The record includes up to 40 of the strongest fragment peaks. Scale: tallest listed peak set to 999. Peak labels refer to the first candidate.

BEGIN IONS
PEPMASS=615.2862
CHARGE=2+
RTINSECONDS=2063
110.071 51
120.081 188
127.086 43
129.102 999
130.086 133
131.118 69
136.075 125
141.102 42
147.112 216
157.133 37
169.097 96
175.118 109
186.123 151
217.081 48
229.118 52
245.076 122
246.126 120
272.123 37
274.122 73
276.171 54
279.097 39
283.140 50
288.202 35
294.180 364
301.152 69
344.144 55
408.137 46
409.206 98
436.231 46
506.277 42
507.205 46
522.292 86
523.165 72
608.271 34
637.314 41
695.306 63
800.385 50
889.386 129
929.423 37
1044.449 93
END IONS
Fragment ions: 147.112 y1, 294.180 y2, 409.206 y3, 522.292 y4, 637.314 y5, 800.385 y6, 929.423 y7, 1044.449 y8, 186.123 b2, 301.152 b3, 129.102 y1-18, 130.086 y1-17, 276.171 y2-18, 169.097 b2-17, 283.140 b3-18, 217.081 int DE-28, 229.118 int DL, 245.076 int DE, 279.097 int YD, 344.144 int DLD, 408.137 int DEY, 507.205 int YDLD, 523.165 int DEYD, 120.081 imm F, 136.075 imm Y
Plausible peptides:
  GKDEYDLDFK, probability 99%
Modified residues: none; Elemental formula: C55H80N12O20; Bond coverage: 8 of 9; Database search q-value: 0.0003; Organism: Phaeodactylum tricornutum; Observed mass: 1228.558 Da

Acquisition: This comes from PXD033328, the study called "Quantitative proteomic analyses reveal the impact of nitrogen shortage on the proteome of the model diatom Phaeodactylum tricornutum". The sample is from Phaeodactylum tricornutum. The study provides a reference proteome of the model diatom Phaeodactylum tricornutum under nitrogen shortage. Cells were grown for 7 days in triplicate flasks in nitrogen-rich (10N10P) or nitrate-free (00N10P) artificial seawater medium, and proteomes were compared by label-free quantitative proteomics. Recorded for this sample: strain: Pt1 CCMP2561; material: cells; time: 7 days. For digestion, trypsin was used. Acquisition details: instrument Q Exactive HF, fragmentation HCD.